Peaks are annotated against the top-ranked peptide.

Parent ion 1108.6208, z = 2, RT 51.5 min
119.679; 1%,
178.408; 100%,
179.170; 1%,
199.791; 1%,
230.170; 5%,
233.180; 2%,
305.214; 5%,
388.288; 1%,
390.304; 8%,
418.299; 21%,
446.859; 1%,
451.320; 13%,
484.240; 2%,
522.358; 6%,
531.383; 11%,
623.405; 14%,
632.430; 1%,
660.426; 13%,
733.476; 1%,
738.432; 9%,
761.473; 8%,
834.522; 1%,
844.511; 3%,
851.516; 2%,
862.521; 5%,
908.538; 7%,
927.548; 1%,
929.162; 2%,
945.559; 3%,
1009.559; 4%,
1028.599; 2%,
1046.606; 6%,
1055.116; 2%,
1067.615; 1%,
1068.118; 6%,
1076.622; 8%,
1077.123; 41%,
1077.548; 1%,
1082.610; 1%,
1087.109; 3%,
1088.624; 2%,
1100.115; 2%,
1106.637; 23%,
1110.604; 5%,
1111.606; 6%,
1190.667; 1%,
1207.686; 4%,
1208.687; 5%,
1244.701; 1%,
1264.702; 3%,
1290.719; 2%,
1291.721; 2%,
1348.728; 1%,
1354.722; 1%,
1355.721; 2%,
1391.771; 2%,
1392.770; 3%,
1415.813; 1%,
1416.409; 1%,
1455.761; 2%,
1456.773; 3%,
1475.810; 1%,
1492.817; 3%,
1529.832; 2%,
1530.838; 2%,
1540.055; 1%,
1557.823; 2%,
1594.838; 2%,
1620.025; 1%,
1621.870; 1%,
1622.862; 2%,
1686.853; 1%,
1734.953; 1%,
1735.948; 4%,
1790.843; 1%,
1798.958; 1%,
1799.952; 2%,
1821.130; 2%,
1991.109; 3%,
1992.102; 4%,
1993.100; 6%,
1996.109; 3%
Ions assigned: 451.320 -> y1+, 522.358 -> y2+, 623.405 -> y3+, 738.432 -> y4+, 851.516 -> y5+, 908.538 -> y6+, 1106.637 -> y8+, 1207.686 -> y9+, 1354.722 -> y10+, 1455.761 -> y11+, 1798.958 -> y14+, 418.299 -> b1+, 531.383 -> b2+, 660.426 -> b3+, 761.473 -> b4+, 862.521 -> b5+, 1009.559 -> b6+, 1110.604 -> b7+, 1088.624 -> y8-H2O+, 1190.667 -> y9-NH3+, 1290.719 -> y10-CH4SO+, 1391.771 -> y11-CH4SO+, 1492.817 -> y12-CH4SO+, 1621.870 -> y13-CH4SO+, 1734.953 -> y14-CH4SO+, 844.511 -> b5-H2O+, 945.559 -> b6-CH4SO+, 1046.606 -> b7-CH4SO+, 1244.701 -> b9-CH4SO+, 1529.832 -> b12-CH4SO+, 390.304 -> a1+, 632.430 -> a3+, 733.476 -> a4+, 834.522 -> a5+, 1082.610 -> a7+, 1076.622 -> precursor-CH4SO++, 1100.115 -> precursor-NH3++, 484.240 -> internal-PTGID, 305.214 -> whole tag, 1111.606 -> b7+ 13C, 1208.687 -> y9+ 13C, 1291.721 -> y10-CH4SO+ 13C, 1355.721 -> y10+ 13C, 1392.770 -> y11-CH4SO+ 13C, 1530.838 -> b12-CH4SO+ 13C, 1622.862 -> y13-CH4SO+ 13C
Putative peptide: (tmtpro)-ILETTM(ox)TPTGIDTAK(tmtpro)
Conf.: 0.99
Monoisotopic mass: 2215.2267 Da | Precursor mass error: +0.2 ppm | Explained intensity: 51% | Bonds covered: 13 of 14 | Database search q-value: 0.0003 | Protein match: Synergin gamma (SYNRG, Q9UMZ2) | Position in protein: 306-320 | Neutral mass: 2215.227 Da | Stretches of unproven order: P8-T9

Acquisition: Material from Homo sapiens was analysed. Digestion enzyme: trypsin. The instrument was Orbitrap Fusion Lumos, and the fragmentation method was HCD.